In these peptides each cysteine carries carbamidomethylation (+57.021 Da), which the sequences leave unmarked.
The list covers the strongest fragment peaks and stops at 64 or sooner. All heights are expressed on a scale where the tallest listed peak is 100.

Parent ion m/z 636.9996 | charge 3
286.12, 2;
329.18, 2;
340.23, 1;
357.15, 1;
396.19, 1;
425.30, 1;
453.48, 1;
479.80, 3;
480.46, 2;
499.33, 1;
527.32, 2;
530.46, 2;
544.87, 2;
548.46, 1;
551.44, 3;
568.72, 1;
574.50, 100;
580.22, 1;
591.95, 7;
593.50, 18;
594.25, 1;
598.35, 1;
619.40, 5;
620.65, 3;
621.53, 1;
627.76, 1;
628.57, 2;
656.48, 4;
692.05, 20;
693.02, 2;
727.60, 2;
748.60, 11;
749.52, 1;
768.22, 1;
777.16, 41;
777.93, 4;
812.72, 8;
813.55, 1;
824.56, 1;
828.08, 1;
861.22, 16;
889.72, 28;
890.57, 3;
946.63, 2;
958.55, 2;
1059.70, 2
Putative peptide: MGPAGLAESHPHNIQITK[+8.0142] (prob. 0.99)
Elemental formula: C76[13C]6H133N23[15N]2O25S
Calculated monoisotopic mass: 1907.9767 Da
Bond coverage: 9 of 17
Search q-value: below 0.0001
Protein: Inosine-5'-monophosphate dehydrogenase (guaB, P65169)
Organism: Staphylococcus aureus
Order not fixed by the main ion series: S9-H10, P11-K18
Annotation:
y16+++ 574.50
y14++ 777.16
y17++ 889.72
y12++ 692.05
b12++ or y17+++ 593.50
y16++ 861.22
y13++ 748.60
y15++ 812.72
y10++ 591.95
y11++ 656.48
y8++ 479.80
b6 527.32
y8 958.55

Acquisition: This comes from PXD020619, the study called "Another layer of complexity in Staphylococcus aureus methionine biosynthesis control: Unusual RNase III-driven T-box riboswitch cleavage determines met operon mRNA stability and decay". The sample was prepared from Staphylococcus aureus subsp. aureus str. Newman. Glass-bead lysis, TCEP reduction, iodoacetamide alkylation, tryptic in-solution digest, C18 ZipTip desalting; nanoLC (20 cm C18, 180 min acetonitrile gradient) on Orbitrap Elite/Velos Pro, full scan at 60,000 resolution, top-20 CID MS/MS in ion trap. Digestion of the proteins employed trypsin. Ions fragmented via CID. Fragment tolerance: 0.5 m/z.